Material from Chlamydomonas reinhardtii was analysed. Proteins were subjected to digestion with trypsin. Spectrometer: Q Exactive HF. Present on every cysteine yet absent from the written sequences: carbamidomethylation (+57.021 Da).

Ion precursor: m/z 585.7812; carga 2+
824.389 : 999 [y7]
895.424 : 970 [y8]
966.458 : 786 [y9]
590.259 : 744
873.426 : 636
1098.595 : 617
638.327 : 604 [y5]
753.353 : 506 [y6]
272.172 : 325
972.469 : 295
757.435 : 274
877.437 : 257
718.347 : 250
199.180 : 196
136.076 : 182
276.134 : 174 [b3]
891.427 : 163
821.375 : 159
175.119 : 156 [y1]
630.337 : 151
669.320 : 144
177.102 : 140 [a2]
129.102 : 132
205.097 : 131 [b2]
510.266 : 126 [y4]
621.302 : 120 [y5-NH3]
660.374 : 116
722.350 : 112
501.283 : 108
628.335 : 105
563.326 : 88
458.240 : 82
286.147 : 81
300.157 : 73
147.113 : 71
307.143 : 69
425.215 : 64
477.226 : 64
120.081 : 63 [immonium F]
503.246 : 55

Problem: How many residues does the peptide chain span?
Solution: 11 amino acid residues.

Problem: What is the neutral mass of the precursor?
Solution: The calculation (m/z − 1.00728) × 2 returns 1169.548 Da.

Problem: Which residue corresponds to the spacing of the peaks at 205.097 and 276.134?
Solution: With a residue mass of 71.037, alanine (A) matches the gap of 71.037.

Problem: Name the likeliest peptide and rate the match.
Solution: GFAAADQFTSR
How sure: 0.99

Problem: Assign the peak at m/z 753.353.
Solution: The peak at m/z 753.353 comes from y6, that is, the last 6 residues (DQFTSR), charge 1+.

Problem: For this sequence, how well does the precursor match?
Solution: Theoretical m/z = 585.7805, thus error = +1.1 ppm.

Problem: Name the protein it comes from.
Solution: Uncharacterized protein (CHLRE_06g303700v5, A0A2K3DR63), residues 110 to 120.